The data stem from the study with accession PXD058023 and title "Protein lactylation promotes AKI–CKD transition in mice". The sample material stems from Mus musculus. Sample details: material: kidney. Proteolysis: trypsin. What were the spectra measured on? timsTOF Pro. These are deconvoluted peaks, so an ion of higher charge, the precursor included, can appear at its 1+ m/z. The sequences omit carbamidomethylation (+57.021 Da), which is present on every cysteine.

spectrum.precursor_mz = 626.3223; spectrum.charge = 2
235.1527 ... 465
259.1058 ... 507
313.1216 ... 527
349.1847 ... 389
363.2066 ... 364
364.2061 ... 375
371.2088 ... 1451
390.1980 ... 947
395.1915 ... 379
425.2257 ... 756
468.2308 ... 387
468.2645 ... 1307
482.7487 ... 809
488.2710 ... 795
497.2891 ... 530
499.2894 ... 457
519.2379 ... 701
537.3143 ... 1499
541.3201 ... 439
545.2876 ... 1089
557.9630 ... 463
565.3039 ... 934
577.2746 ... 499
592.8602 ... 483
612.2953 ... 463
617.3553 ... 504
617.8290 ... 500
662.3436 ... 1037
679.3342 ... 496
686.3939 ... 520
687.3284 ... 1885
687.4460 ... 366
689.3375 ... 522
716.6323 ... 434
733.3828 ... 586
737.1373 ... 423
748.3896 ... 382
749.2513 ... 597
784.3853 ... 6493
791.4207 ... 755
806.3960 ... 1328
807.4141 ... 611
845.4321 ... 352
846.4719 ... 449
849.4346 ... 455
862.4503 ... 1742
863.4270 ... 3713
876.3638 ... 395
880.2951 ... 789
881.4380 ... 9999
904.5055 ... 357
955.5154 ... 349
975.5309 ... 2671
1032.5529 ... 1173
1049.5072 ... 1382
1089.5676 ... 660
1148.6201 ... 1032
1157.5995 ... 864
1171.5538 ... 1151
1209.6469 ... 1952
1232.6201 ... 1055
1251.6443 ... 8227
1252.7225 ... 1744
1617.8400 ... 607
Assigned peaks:
881.4380: y10
1251.6443: precursor
784.3853: y9
863.4270: y10-H2O
975.5309: b9
687.3284: y8
862.4503: b8
371.2088: b3
1049.5072: y11-H2O
468.2645: b4
1032.5529: b10
390.1980: y5
565.3039: b5
519.2379: y6
1089.5676: b11
259.1058: y4-H2O
395.1915: internal-PPAE
Best candidate: IAWPPPAELGGSG, probability 0.99
Modified residues: none | Formula: C58H86N14O17 | Calculated monoisotopic mass: 1250.6295 Da | Matched intensity: 58% | Backbone bonds with an ion: 8 of 12 | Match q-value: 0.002 | Cleavage: one end was not made by the enzyme | Residues the ladder does not order: I1-W3, P6-A7, S12-G13